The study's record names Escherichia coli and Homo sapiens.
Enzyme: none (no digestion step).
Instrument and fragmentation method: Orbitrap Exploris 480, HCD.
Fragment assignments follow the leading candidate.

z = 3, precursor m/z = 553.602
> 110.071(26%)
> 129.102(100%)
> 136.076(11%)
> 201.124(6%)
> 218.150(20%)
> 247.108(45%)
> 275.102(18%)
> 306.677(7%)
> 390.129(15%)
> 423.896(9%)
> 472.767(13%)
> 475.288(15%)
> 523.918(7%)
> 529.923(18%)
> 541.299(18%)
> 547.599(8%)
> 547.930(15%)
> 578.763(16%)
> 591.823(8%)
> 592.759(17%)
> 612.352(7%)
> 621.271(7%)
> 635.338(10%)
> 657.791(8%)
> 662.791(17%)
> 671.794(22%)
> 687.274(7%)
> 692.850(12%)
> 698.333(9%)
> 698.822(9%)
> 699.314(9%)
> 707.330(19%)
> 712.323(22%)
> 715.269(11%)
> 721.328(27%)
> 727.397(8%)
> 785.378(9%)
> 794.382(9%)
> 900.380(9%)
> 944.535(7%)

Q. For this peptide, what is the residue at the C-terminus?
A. Alanine, i.e. A.

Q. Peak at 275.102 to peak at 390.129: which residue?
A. The step is 115.027; aspartate (D) has residue mass 115.027 and matches it.

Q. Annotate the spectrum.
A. 218.150 y2 +KA, 475.288 y5 +GTV, 612.352 y6 +H, 306.677 y6++, 944.535 y9 +GKF, 472.767 y9++, 541.299 y10++ +H, 591.823 y11++ +T, 635.338 y12++ +S, 423.896 y12+++, 692.850 y13++ +D, 275.102 b2 +(pyro)-QY, 390.129 b3 +D, 715.269 b6 +STH, 900.380 b8 +GK, 592.759 b10++ +FH, 621.271 b11++ +G, 671.794 b12++ +T, 721.328 b13++ +V, 785.378 b14++ +K, 201.124 y2-NH3, 662.791 b12-H2O++, 712.323 b13-H2O++, 247.108 a2, 687.274 a6, 547.599 prec-H2O+++, 547.930 prec-NH3+++, 110.071 H immonium, 136.076 Y immonium

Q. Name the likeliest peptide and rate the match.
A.
#1 (pyro)-QYDSTHGKFHGTVKA	99%